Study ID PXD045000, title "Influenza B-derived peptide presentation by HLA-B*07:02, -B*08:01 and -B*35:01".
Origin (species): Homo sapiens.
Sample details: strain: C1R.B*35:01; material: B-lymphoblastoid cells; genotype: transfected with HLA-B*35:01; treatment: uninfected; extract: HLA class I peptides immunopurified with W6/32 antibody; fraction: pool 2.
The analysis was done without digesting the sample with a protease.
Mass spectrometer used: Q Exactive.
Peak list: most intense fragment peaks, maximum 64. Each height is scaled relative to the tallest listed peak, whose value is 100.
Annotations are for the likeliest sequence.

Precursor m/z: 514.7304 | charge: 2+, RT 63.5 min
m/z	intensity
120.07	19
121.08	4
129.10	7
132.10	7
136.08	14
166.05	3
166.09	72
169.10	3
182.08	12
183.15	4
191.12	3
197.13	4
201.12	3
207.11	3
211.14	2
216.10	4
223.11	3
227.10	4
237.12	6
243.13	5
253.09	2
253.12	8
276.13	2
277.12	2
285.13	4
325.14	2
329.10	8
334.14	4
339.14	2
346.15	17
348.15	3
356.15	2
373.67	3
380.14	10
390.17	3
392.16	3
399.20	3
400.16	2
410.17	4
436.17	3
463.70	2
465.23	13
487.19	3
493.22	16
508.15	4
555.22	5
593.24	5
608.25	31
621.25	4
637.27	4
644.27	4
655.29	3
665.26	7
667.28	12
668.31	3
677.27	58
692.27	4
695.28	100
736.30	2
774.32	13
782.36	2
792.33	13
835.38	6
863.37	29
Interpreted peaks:
m/z 166.09: y(1)
m/z 237.12: y(2)
m/z 346.15: b(3)
m/z 493.22: b(4)
m/z 608.25: b(5)
m/z 695.28: b(6)
m/z 348.15: b(6)++
m/z 792.33: b(7)
m/z 863.37: b(8)
m/z 677.27: b(6)-H2O
m/z 339.14: b(6)-H2O++
m/z 774.32: b(7)-H2O
m/z 465.23: a(4)
m/z 835.38: a(8)
m/z 169.10: int PA
m/z 285.13: int HF
m/z 400.16: int HFD
m/z 487.19: int HFDS
Likeliest peptide: [-17.0265]-QPHFDSPAF 99%
Chemical formula: C49H61N11O14
Calculated monoisotopic mass: 1027.4399 Da
Matched intensity: 64%
Backbone bonds with an ion: 6 of 8
Protein match: E3 ubiquitin/ISG15 ligase TRIM25 (TRIM25, Q14258)
Taxon: Homo sapiens
Observed mass: 1027.446 Da
Order not fixed by the main ion series: Q1-H3